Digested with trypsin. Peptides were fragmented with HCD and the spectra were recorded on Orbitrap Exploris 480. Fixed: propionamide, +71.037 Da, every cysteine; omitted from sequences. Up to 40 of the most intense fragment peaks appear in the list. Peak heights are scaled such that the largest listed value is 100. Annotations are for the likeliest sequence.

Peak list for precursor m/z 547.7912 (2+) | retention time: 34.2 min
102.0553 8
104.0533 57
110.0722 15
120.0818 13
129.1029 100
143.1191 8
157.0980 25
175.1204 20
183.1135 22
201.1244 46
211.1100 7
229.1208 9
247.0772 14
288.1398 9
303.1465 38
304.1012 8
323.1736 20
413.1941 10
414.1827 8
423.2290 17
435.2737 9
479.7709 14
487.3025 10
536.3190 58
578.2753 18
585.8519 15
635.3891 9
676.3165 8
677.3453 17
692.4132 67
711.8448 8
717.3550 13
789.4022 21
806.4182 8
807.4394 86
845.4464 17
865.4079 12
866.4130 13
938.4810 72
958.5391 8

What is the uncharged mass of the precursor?
1093.568 Da, found by subtracting 1.00728 from the m/z and multiplying the difference by 2.

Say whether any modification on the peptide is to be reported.
The answer is no.

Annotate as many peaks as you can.
175.1204 (y(1)), 435.2737 (y(3)), 536.3190 (y(4)), 635.3891 (y(5)), 692.4132 (y(6)), 807.4394 (y(7)), 938.4810 (y(8)), 157.0980 (b(2)), 288.1398 (b(3)), 129.1029 (a(2)), 183.1135 (internal VT-H2O), 201.1244 (internal VT), 247.0772 (internal MD), 104.0533 (imm(M)), 120.0818 (imm(F))

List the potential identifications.
GVMDGVTFLR [firm, 99%]
Likely also present: RPDGSYIKFDENAAVIIKDDKSPR, charge 5, m/z 547.69; its peaks: 487.3025 (y(4)), 717.3550 (y(6)), 845.4464 (y(7)), 958.5391 (y(8))